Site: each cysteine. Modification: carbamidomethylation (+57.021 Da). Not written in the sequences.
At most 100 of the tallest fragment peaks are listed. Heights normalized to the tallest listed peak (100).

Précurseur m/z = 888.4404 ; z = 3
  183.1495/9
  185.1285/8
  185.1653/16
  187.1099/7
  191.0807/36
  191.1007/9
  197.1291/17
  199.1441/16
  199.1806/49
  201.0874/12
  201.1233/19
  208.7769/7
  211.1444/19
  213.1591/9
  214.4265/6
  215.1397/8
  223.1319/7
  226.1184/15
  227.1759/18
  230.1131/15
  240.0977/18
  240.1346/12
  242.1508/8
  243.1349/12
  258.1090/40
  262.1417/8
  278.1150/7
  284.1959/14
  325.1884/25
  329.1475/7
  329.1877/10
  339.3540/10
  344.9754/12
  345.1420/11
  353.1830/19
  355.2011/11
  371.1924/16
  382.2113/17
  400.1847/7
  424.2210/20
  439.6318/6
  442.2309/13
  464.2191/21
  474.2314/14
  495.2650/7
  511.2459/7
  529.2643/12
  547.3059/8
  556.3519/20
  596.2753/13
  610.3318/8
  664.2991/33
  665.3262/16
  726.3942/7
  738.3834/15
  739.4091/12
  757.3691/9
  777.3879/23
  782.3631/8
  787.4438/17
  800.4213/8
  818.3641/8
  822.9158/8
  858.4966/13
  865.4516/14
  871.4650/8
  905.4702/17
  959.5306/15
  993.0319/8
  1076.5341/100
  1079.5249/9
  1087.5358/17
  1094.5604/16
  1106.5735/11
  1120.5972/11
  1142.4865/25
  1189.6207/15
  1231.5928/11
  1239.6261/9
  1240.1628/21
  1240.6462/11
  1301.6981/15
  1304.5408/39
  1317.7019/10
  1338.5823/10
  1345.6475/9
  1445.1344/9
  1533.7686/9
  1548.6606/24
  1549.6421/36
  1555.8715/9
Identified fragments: 262.1417 -> y2 +DK, 464.2191 -> y4 +AM, 664.2991 -> y6 +AE, 777.3879 -> y7 +I, 1076.5341 -> y10 +GEL, 1189.6207 -> y11 +I, 1533.7686 -> y14 +DTQ, 258.1090 -> b2 +EQ, 371.1924 -> b3 +I, 442.2309 -> b4 +A, 529.2643 -> b5 +S, 240.0977 -> b2-H2O, 353.1830 -> b3-H2O, 424.2210 -> b4-H2O, 230.1131 -> a2, 345.1420 -> int DTQ
Candidates:
1) EQIASTASISAADTQIGELIAEAMDK: good, 90%
Modifications: none | Monoisotopic mass: 2662.3007 Da | Precursor error: -0.5 ppm | Intensity explained: 27% | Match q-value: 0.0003 | Protein match: Chaperonin GroEL (groL1, A0ABY3Z162) | Protein's organism: Streptomyces rimosus | Order not fixed by the main ion series: E1-Q2, T6-A12, D13-Q15, G17-L19, A21-E22, A23-M24, D25-K26

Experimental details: Organism: Streptomyces rimosus subsp. rimosus. Sample conditions: material: cells. Enzyme: trypsin. Spectra from Q Exactive HF. Peaks come from MaxQuant's processed lists, in which most multiply charged fragments are given as 1+.